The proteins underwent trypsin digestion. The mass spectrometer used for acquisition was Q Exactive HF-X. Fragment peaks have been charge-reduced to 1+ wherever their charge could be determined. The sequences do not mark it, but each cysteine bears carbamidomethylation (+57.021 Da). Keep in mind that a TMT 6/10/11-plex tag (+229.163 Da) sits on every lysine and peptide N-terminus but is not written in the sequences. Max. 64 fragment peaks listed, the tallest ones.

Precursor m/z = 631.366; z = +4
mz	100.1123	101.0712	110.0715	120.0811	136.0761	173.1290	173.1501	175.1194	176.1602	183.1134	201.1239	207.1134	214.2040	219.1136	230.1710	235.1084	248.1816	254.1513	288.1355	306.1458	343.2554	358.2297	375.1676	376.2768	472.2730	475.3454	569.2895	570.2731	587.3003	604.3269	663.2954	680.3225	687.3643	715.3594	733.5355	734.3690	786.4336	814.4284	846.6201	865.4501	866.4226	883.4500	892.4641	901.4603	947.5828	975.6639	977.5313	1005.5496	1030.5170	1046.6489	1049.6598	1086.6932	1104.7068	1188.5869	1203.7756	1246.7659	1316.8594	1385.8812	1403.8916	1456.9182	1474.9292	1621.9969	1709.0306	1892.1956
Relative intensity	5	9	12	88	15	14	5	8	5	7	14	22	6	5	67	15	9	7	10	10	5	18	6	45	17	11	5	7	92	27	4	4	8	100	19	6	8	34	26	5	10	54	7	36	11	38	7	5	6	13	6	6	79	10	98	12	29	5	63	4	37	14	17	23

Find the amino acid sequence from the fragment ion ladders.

Precursor m/z 631.366 at 4+ works out to 2521.435 Da neutral mass.

Reading the y ions from the C-terminus, with water plus a proton (19.018) as the start:
y1 376.2768: +357.2590 = K(+229.16)
y2 733.5355: +357.2587 = K(+229.16)
y3 846.6201: +113.0846 = L/I
y4 975.6639: +129.0438 = E
y5 1104.7068: +129.0429 = E
y6 1203.7756: +99.0688 = V
y7 1316.8594: +113.0838 = L/I
y8 1403.8916: +87.0322 = S
y9 1474.9292: +71.0376 = A
y10 1621.9969: +147.0677 = F
y11 1709.0306: +87.0337 = S
Final y -> MH+: 813.41 = a gap that this step does not resolve

b series | from N-terminus | start H+ (1.007):
b1 358.2297: +357.2224 = Q with the terminal +229.16
b2 472.2730: +114.0433 = N
b3 587.3003: +115.0273 = D
b4 715.3594: +128.0591 = Q
b5 814.4284: +99.0690 = V
b6 901.4603: +87.0319 = S

The match is the peptide QNDQVSFASLVEELKK. Its calculated mass is 2521.436 Da. The ladders do not distinguish L from I.

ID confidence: secure, 99%
Matched peaks:
- 101.0712: Q immonium
- 120.0811: F immonium
- 173.1290: int SL-CO
- 183.1134: int SL-H2O
- 201.1239: int SL
- 207.1134: int SF-CO
- 219.1136: int FA
- 230.1710: intact tag
- 235.1084: int SF
- 288.1355: int SFA-H2O
- 306.1458: int SFA
- 358.2297: b_1
- 376.2768: y_1
- 472.2730: b_2
- 569.2895: b_3-H2O
- 570.2731: b_3-NH3
- 587.3003: b_3
- 687.3643: a_4
- 715.3594: b_4
- 733.5355: y_2
- 786.4336: a_5
- 814.4284: b_5
- 846.6201: y_3
- 883.4500: b_6-H2O
- 901.4603: b_6
- 975.6639: y_4
- 1030.5170: b_7-H2O
- 1086.6932: y_5-H2O
- 1104.7068: y_5
- 1188.5869: b_9-H2O
- 1203.7756: y_6
- 1316.8594: y_7
- 1385.8812: y_8-H2O
- 1403.8916: y_8
- 1456.9182: y_9-H2O
- 1474.9292: y_9
- 1621.9969: y_10
- 1709.0306: y_11